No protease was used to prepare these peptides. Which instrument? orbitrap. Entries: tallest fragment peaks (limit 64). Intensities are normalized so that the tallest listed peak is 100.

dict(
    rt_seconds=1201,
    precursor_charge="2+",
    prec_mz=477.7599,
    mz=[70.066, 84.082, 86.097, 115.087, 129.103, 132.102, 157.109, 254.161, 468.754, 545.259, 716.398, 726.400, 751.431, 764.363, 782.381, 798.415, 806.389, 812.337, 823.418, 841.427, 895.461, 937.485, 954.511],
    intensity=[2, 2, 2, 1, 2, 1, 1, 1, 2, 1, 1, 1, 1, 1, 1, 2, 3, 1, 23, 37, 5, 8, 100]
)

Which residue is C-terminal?
Leucine or isoleucine, L/I.

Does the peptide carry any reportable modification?
No.

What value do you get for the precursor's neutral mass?
953.505 Da, calculated as (m/z − 1.00728) × 2.

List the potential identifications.
RPRSPNDL (0.98)

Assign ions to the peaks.
70.066 -> imm. P | 86.097 -> imm. L/I | 132.102 -> y1 | 254.161 -> b2 | 468.754 -> precursor-H2O++ | 545.259 -> y5 | 798.415 -> y7 | 806.389 -> b7-NH3 | 823.418 -> b7 | 954.511 -> precursor

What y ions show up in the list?
y1, y5 and y7.

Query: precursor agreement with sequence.
The calculated value is m/z 477.7594, and the resulting error is +1.0 ppm.

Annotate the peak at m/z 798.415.
The identity of the m/z 798.415 peak is y7: the last 7 residues (PRSPNDL), charge 1+.